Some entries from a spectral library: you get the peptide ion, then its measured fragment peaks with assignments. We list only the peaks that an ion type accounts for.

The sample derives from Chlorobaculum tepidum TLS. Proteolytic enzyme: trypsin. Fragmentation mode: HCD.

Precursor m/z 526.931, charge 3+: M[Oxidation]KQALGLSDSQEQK
    201.123,8 "internal-LS"
    203.066,17 "internal-SD"
    216.098,9 "internal-SQ"
    257.161,13 "y2-H2O"
    258.145,22 "y2-NH3"
    275.171,16 "y2"
    386.204,10 "y3-H2O"
    475.234,23 "b4"
    515.245,12 "y4-NH3"
    581.341,13 "b6-CH4SO"
    588.317,12 "b5"
    619.305,55 "y5"
    645.340,70 "b6"
    734.330,50 "y6"
    758.422,18 "b7"
    803.355,13 "y7-H2O"
    821.364,100 "y7"
    973.454,10 "y9-H2O"
    991.470,33 "y9"
Confidence in the match: very strong, 99%

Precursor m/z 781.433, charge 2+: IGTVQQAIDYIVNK
    214.119,15 "internal-VN"
    228.134,38 "internal-VQ"
    244.129,17 "y2-NH3"
    249.161,14 "internal-YI-CO"
    254.150,61 "b3-H2O"
    257.125,31 "internal-QQ"
    261.156,100 "y2"
    272.160,68 "b3"
    277.155,15 "internal-YI"
    279.098,18 "internal-DY"
    300.156,18 "internal-AID"
    343.198,14 "y3-NH3"
    353.219,30 "b4-H2O"
    360.224,55 "y3"
    386.205,16 "internal-GTVQ"
    392.182,36 "internal-IDY"
    428.214,19 "internal-QAID"
    463.218,21 "internal-AIDY"
    473.310,25 "y4"
    636.372,36 "y5"
    680.374,18 "b7-H2O"
    751.398,47 "y6"
    864.482,23 "y7"
    935.514,61 "y8"
    1046.557,19 "y9-NH3"
    1063.579,40 "y9"
    1174.613,46 "y10-NH3"
    1191.641,34 "y10"
Confidence in the match: very strong, 99%